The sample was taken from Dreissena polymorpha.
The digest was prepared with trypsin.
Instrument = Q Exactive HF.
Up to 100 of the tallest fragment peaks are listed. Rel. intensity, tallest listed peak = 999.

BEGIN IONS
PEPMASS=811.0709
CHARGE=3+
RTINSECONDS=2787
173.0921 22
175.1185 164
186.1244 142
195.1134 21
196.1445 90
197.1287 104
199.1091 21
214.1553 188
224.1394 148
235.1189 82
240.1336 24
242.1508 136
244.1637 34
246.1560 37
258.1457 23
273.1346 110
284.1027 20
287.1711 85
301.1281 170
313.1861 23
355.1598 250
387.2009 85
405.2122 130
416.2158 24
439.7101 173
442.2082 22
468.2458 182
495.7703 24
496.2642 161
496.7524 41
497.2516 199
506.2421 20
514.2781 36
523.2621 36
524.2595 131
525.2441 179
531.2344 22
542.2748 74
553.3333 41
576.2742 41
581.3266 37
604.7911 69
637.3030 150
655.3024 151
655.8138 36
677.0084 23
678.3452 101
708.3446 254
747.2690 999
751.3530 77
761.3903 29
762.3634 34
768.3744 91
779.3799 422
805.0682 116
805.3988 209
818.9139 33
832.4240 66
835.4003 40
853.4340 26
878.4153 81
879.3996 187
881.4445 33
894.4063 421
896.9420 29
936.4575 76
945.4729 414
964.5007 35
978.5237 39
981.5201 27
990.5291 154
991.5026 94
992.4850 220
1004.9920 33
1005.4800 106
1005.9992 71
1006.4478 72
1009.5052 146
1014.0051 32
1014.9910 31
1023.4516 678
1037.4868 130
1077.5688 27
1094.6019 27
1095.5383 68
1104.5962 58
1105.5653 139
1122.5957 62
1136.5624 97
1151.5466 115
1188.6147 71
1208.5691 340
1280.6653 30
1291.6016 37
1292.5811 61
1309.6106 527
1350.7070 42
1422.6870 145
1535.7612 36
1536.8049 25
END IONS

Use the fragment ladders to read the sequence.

The precursor is at m/z 811.0709, its charge is 3+, and its neutral mass is 2430.191 Da.

y ions in order from the C-terminus, measured from water plus a proton (19.018):
y1 175.1185: +156.1007 = R
y2 246.1560: +71.0375 = A
y4 523.2621: +277.1061 = a gap, perhaps N + Y
y5 637.3030: +114.0409 = N
y6 708.3446: +71.0416 = A
y7 779.3799: +71.0353 = A
y8 894.4063: +115.0264 = D
y9 1023.4516: +129.0453 = E
y10 1151.5466: +128.0950 = K
y11 1208.5691: +57.0225 = G
y12 1309.6106: +101.0415 = T
y13 1422.6870: +113.0764 = L/I
y14 1535.7612: +113.0742 = L/I
From the final y ion to the whole peptide (MH+): 895.44 = an unread stretch

b ladder as read from the N-terminus, with a proton (1.007) as the base:
b2 242.1508: +241.1435 = a gap, perhaps L/I + Q
b3 405.2122: +163.0614 = Y
b4 542.2748: +137.0626 = H
b6 768.3744: +226.0996 = a gap, perhaps E + P
b8 1009.5052: +241.1308 = a gap, perhaps L/I + Q
b9 1122.5957: +113.0905 = L/I
b11 1280.6653: +158.0696 = a gap, perhaps A + S, or G + T

Across the two ladders, b 768.3744 to the complement of y 1535.7612: 128.07 = Q

Reading, N- to C-terminus: (241.1435 Da)YH(226.0996 Da)QLLTGKEDAAN(277.1061 Da)AR (unresolved stretches are given as masses). Leu and Ile weigh the same, so both are written L.

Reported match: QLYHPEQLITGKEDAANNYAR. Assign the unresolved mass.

- QL: calculated 241.143, observed 241.1435
- PE: calculated 226.095, observed 226.0996
- NY: calculated 277.106, observed 277.1061
Its calculated mass is 2430.193 Da, and the precursor gives 2430.191.

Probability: 99%
Interpreted peaks: {"175.12": "y1", "186.12": "int GK", "214.16": "a2", "224.14": "b2-H2O", "235.12": "int HP", "240.13": "int KE-H2O", "242.15": "b2", "246.16": "y2", "258.15": "int KE", "273.13": "int YH-CO", "287.17": "int TGK", "301.13": "int YH", "355.16": "int PEQ", "387.20": "b3-H2O", "405.21": "b3", "416.22": "int TGKE", "439.71": "b7-H2O^2", "468.25": "int PEQL", "496.75": "b8-NH3^2", "506.24": "y4-NH3", "514.28": "a4", "523.26": "y4", "524.26": "b4-H2O", "525.24": "b4-NH3", "542.27": "b4", "576.27": "y10^2", "581.33": "int PEQLI", "604.79": "y11^2", "637.30": "y5", "655.30": "y12^2", "708.34": "y6", "751.35": "b6-NH3", "762.36": "y7-NH3", "768.37": "b6", "779.38": "y7", "805.07": "precursor-H2O^3", "805.40": "precursor-NH3^3", "832.42": "y15^2", "853.43": "b15-H2O^2", "878.42": "b7-H2O", "879.40": "b7-NH3", "894.41": "y8", "896.94": "y16^2", "936.46": "y17-H2O^2", "945.47": "y17^2", "981.52": "a8", "991.50": "b8-H2O", "992.49": "b8-NH3", "1004.99": "y18-H2O^2", "1005.48": "y18-NH3^2", "1009.51": "b8", "1014.01": "y18^2", "1023.45": "y9", "1094.60": "a9", "1095.54": "y19^2", "1104.60": "b9-H2O", "1105.57": "b9-NH3", "1122.60": "b9", "1151.55": "y10", "1208.57": "y11", "1280.67": "b11", "1291.60": "y12-H2O", "1292.58": "y12-NH3", "1309.61": "y12", "1422.69": "y13", "1535.76": "y14"}